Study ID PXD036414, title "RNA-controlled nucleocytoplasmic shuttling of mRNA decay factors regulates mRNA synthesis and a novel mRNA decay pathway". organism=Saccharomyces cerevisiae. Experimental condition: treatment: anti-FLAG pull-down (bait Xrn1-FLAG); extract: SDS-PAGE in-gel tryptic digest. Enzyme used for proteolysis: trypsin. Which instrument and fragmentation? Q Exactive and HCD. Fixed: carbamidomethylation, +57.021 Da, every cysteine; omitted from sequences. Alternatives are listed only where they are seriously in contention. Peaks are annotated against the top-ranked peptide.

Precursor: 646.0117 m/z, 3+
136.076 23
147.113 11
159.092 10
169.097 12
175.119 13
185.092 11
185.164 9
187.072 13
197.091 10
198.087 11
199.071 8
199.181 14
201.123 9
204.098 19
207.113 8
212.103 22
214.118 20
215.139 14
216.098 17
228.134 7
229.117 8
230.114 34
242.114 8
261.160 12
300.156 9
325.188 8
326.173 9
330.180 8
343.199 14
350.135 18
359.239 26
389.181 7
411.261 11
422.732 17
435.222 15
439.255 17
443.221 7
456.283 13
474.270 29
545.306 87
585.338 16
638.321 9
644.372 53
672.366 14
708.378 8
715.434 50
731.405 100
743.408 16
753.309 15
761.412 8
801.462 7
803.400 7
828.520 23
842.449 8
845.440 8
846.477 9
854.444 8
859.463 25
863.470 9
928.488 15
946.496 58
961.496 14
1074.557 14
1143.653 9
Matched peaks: 175.119 y1; 359.239 y3; 474.270 y4; 545.306 y5; 644.372 y6; 731.405 y7; 859.463 y8; 946.496 y9; 1074.557 y10; 230.114 b2; 343.199 b3; 456.283 b4; 761.412 b7; 928.488 y9-H2O; 212.103 b2-H2O; 325.188 b3-H2O; 326.173 b3-NH3; 439.255 b4-NH3; 585.338 b5-H2O; 672.366 b6-H2O; 743.408 b7-H2O; 845.440 b8-NH3; 187.072 int(AD); 198.087 int(QS-H2O); 201.123 int(DL-CO); 215.139 int(TL); 216.098 int(QS); 229.117 int(DL); 261.160 int(LF); 300.156 int(ADL)
Peptide call: QTLLFSATQSQSVADLAR (confidence 99%)
Elemental formula: C83H138N24O29 | Theoretical neutral mass: 1935.0062 Da | Bonds covered: 13 of 17 | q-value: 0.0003 | Protein: ATP-dependent RNA helicase HCA4 (HCA4, P20448) | Order taken from the database: Q1-T2, F5-A7, L16-A17